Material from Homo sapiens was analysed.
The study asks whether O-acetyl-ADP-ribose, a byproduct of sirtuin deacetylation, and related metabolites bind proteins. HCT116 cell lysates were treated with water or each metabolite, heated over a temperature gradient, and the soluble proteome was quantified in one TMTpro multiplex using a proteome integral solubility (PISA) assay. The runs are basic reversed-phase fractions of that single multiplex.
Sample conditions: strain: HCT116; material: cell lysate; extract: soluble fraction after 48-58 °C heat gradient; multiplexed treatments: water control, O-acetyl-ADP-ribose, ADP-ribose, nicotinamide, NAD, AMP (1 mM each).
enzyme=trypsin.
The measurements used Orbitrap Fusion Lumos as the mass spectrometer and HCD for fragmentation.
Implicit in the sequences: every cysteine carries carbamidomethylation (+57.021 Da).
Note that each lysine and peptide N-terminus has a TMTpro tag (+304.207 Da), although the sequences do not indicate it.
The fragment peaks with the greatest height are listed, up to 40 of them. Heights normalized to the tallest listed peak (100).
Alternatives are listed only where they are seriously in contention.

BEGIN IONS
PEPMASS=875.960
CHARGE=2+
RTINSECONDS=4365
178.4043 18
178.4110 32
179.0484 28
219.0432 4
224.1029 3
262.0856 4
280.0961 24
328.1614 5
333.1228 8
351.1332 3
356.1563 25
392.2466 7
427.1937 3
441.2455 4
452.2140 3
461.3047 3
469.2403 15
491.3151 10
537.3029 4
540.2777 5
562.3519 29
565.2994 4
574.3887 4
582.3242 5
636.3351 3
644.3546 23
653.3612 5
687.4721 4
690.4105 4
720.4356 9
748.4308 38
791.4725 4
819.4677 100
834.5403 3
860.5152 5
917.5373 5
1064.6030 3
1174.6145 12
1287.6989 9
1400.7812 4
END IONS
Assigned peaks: 819.4677 b5 | 748.4308 b4 | 562.3519 b3 | 179.0484 y1 | 356.1563 internal-PSGN | 280.0961 y2 | 469.2403 internal-PSGNL | 1174.6145 b9 | 491.3151 b2 | 720.4356 a4 | 1287.6989 b10 | 333.1228 y3-H2O | 392.2466 b1 | 582.3242 internal-PSGNLL | 791.4725 a5 | 1400.7812 b11 | 262.0856 y2-H2O | 351.1332 y3
Best hit: SVAWAPSGNLLATC (firm, 99%)
Modified residues: only the fixed ones; Elemental formula: C71[13C]7H124N18[15N]2O23S; Cleavages seen: 10 of 13; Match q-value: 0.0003; Cleavage: one end was not made by the enzyme; Residues the ladder does not order: P6-N9